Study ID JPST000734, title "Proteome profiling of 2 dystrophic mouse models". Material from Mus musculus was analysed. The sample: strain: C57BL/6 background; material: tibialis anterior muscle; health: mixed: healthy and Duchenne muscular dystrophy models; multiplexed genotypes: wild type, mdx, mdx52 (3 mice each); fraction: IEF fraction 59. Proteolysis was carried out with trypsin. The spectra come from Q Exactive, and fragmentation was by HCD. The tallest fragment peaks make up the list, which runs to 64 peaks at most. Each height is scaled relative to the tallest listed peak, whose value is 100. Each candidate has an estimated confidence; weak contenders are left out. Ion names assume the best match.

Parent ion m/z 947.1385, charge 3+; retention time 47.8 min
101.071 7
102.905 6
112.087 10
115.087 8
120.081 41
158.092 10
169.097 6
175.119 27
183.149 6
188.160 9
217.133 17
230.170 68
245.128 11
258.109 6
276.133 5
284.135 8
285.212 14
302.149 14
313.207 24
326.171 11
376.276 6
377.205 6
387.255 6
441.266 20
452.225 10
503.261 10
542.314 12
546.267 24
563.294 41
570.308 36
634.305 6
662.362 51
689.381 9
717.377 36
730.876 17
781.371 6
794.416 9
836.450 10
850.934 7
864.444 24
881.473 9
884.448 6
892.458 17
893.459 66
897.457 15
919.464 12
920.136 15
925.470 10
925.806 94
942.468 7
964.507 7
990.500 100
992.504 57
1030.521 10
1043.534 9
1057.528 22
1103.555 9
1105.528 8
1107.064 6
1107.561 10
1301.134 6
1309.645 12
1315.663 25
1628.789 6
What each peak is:
175.119  y1 +R
563.294  y5
662.362  y6 +V
919.464  y8 +QE
990.500  y9 +A
1105.528  y10 +D
1315.663  y12 +PL
892.458  y17²⁺
1103.555  y20²⁺ +FFQ
377.205  b1 +(tmt)-M(ox)
634.305  b3 +QE
781.371  b4 +F
158.092  y1-NH3
302.149  y3-NH3
546.267  y5-NH3
441.266  b2-CH4SO
570.308  b3-CH4SO
717.377  b4-CH4SO
864.444  b5-CH4SO
992.504  b6-CH4SO
925.806  precursor-CH4SO³⁺
326.171  int PLD
101.071  imm Q
112.087  imm R-NH3
120.081  imm F
230.170  whole tag
Proposed sequence: (tmt)-M(ox)QEFFQPASGRPLDAQEVPFGSR, probability 99%
Chemical formula: C123[13C]4H192N33[15N]O38S
Precursor mass error: -0.9 ppm
Matched intensity: 64%
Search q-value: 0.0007
From protein: Leiomodin-3 (Lmod3, E9QA62)
Protein positions: 454-476
Protein's organism: Mus musculus
Neutral mass: 2838.394 Da
Stretches of unproven order: Q2-E3, F5-Q6, P7-R11, P12-L13, Q16-E17, P19-S22